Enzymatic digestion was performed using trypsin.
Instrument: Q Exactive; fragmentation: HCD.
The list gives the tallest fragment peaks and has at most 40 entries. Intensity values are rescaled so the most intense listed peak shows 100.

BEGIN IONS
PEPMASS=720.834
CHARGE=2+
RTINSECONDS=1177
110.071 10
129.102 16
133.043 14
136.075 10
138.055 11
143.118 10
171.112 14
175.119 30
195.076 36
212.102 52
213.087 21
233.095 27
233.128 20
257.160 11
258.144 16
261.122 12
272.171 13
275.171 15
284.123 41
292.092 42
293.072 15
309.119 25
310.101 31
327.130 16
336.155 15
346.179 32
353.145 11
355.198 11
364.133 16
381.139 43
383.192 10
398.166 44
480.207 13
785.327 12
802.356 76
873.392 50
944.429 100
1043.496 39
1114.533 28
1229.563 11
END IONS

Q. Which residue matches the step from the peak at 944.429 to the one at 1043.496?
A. For a gap of 99.067, the match is valine (V), with residue mass 99.068.

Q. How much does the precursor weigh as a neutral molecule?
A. A neutral mass of 1439.653 Da follows from (m/z − 1.00728) × 2.

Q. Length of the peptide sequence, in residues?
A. A total of 13 residues.

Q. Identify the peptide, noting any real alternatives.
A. NPDAVAAPYCYTR, probability 0.99

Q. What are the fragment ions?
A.
136.075 immonium Y
143.118 AV-CO internal
171.112 AV internal
175.119 y1
195.076 b2-NH3
212.102 b2
213.087 PD internal
233.128 PY-CO internal
261.122 PY internal
284.123 PDA internal
309.119 b3-H2O
310.101 b3-NH3
327.130 b3
364.133 PYC internal
381.139 b4-NH3
383.192 PDAV internal
398.166 b4
480.207 b5-NH3
785.327 y6-NH3
802.356 y6
873.392 y7
944.429 y8
1043.496 y9
1114.533 y10
1229.563 y11

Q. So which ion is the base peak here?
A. m/z 944.429 is assigned as y8, that is, the last 8 residues (AAPYCYTR), charge 1+.

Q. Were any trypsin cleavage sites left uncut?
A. Zero.

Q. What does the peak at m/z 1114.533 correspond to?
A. The ion at m/z 1114.533 is y10, corresponding to the last 10 residues (AVAAPYCYTR), charge 1+.

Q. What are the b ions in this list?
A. b2, b3 and b4.